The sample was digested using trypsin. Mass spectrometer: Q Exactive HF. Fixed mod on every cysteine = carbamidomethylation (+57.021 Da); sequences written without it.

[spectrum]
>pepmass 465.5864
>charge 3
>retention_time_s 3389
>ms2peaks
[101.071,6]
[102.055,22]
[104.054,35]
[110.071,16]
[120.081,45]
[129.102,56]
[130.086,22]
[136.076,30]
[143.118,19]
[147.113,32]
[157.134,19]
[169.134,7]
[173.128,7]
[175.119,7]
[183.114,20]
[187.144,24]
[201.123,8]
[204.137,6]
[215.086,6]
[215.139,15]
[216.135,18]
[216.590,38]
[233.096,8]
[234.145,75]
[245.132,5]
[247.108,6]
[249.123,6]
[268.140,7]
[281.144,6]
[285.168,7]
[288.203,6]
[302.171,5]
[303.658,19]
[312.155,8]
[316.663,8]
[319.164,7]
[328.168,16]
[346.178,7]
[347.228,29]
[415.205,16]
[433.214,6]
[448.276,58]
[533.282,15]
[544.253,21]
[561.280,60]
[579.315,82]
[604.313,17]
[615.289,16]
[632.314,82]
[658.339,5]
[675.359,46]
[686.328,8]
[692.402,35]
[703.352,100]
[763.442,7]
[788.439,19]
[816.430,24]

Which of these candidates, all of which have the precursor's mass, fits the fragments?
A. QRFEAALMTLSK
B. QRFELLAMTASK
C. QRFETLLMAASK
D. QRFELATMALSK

A, sequence QRFEAALMTLSK.

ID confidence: 99%
Assigned peaks: a1 at 101.071; imm. E at 102.055; imm. M at 104.054; imm. F at 120.081; y1-H2O at 129.102; y1-NH3 at 130.086; y1 at 147.113; internal LS-CO at 173.128; internal LS-H2O at 183.114; internal TL-CO at 187.144; internal LS at 201.123; internal MT-H2O at 215.086; internal TL at 215.139; y2-H2O at 216.135; internal MT at 233.096; y2 at 234.145; internal LM at 245.132; b2-NH3 at 268.140; b4^2 at 281.144; b2 at 285.168; internal TLS at 302.171; b5^2 at 316.663; internal LMT-H2O at 328.168; internal LMT at 346.178; y3 at 347.228; b3-NH3 at 415.205; internal MTLS at 433.214; y4 at 448.276; a4 at 533.282; b4-NH3 at 544.253; b4 at 561.280; y5 at 579.315; b5-NH3 at 615.289; b5 at 632.314; a6 at 675.359; b6-NH3 at 686.328; y6 at 692.402; b6 at 703.352; y7 at 763.442; a7 at 788.439; b7 at 816.430